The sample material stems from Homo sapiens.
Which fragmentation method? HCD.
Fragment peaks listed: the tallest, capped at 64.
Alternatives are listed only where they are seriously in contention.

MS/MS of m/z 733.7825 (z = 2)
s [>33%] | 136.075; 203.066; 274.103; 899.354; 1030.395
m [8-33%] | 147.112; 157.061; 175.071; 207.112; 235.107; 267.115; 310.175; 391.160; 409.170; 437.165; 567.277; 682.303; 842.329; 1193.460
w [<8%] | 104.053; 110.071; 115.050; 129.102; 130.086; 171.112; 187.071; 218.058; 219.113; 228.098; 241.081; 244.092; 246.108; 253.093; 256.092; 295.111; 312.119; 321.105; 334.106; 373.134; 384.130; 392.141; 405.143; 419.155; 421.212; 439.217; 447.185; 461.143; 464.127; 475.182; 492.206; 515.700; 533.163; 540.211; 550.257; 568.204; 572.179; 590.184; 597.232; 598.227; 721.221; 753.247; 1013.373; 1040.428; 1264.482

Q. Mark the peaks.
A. 147.112 y1+; 310.175 y2+; 439.217 y3+; 567.277 y4+; 682.303 y5+; 842.329 y6+; 899.354 y7+; 1030.395 y8+; 515.700 y8++; 1193.460 y9+; 597.232 y9++; 203.066 b2+; 274.103 b3+; 437.165 b4+; 568.204 b5+; 129.102 y1-H2O+; 130.086 y1-NH3+; 1013.373 y8-NH3+; 256.092 b3-H2O+; 419.155 b4-H2O+; 175.071 a2+; 246.108 a3+; 409.170 a4+; 540.211 a5+; 187.071 int DA; 207.112 int AY-CO; 218.058 int GC(cam); 235.107 int AY; 244.092 int DQ; 267.115 int YM-CO; 295.111 int YM; 373.134 int DQE; 461.143 int GC(cam)DQ; 464.127 int MGC(cam)D; 533.163 int C(cam)DQE; 104.053 immonium M; 136.075 immonium Y

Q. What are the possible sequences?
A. SDAYMGC(cam)DQEYK, confident

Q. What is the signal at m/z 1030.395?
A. m/z 1030.395 = y8+; the last 8 residues (MGCDQEYK), charge 1+.

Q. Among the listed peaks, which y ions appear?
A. y1, y2, y3, y4, y5, y6, y7, y8 and y9.